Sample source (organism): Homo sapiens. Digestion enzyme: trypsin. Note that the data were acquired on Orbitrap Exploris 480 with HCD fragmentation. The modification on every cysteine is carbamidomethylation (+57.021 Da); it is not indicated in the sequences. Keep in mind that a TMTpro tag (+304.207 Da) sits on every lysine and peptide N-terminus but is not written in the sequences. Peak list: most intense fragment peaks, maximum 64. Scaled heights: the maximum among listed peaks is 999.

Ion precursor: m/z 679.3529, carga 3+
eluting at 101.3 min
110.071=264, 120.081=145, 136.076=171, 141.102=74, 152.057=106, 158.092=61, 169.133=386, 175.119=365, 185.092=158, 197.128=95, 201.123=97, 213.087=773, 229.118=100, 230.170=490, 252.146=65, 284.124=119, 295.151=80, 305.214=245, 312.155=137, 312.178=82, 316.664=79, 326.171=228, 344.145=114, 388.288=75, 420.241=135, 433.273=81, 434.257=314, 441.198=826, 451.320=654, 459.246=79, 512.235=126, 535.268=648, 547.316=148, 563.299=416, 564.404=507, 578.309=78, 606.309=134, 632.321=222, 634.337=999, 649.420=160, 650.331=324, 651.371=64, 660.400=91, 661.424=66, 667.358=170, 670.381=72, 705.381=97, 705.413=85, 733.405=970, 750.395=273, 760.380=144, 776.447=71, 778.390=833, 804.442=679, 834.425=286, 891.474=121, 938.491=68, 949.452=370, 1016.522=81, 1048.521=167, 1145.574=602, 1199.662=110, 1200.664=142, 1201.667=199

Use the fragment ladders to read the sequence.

The precursor sits at m/z 679.3529 with charge 3+, so the neutral mass is 2035.037 Da.

We read the y series from the C-terminus, starting from water plus a proton (19.018):
y1 175.119: +156.101 = R
y2 312.178: +137.059 = H
y3 459.246: +147.068 = F
y4 606.309: +147.063 = F
y5 705.381: +99.072 = V
y6 834.425: +129.044 = E
y7 949.452: +115.027 = D
y8 1048.521: +99.069 = V
y9 1145.574: +97.053 = P
From the final y ion to the full peptide (MH+): 890.47 = an unresolved gap

b ions, from the N-terminus, starting at a proton (1.007):
b1 434.257: +433.250 = E with the terminal +304.21
b2 563.299: +129.042 = E
b3 650.331: +87.032 = S
b4 778.390: +128.059 = Q
b5 891.474: +113.084 = L/I

Sequence matched: EESQIPVDEVFFHR (theoretical mass 2035.034 Da). Note that the steps do not separate L from I.

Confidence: near certain
Peak annotations: 175.12 -> y(1), 312.18 -> y(2), 459.25 -> y(3), 606.31 -> y(4), 705.38 -> y(5), 834.43 -> y(6), 949.45 -> y(7), 1048.52 -> y(8), 1145.57 -> y(9), 434.26 -> b(1), 563.30 -> b(2), 650.33 -> b(3), 778.39 -> b(4), 891.47 -> b(5), 158.09 -> y(1)-NH3, 295.15 -> y(2)-NH3, 632.32 -> b(3)-H2O, 760.38 -> b(4)-H2O, 750.40 -> a(4), 312.16 -> PVD internal, 344.15 -> VDE internal, 441.20 -> PVDE internal, 110.07 -> imm H, 120.08 -> imm F, 305.21 -> intact tag